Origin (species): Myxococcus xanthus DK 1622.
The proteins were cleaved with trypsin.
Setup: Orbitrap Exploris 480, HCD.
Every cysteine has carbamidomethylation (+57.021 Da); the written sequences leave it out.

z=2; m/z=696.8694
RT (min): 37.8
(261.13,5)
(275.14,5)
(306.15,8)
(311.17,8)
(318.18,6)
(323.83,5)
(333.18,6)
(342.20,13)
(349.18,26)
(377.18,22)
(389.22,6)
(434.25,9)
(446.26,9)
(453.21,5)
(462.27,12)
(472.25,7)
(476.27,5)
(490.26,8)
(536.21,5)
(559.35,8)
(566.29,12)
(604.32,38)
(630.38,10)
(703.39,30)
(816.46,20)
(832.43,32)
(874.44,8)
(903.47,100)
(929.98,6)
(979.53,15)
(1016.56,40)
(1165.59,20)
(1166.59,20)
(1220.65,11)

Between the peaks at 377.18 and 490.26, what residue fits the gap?
Gap: 113.08 | Match: leucine or isoleucine (L/I) | Residue mass: 113.08

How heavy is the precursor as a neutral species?
Evaluating 2 × (m/z − 1.00728) gives 1391.724 Da.

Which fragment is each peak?
y4 (476.27) | y6 +GA (604.32) | y7 +V (703.39) | y8 +E (832.43) | y9 +A (903.47) | y10 +I (1016.56) | y12 +GF (1220.65) | b4 (377.18) | b5 +I (490.26) | b5-H2O (472.25) | a4 (349.18) | a5 (462.27) | internal-TGF (306.15) | internal-GFI (318.18)

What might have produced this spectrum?
ATGFIAEVGAMLGR [very high, 99%]

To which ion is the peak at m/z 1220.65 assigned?
What appears at m/z 1220.65 is y12, namely the last 12 residues (GFIAEVGAMLGR), charge 1+.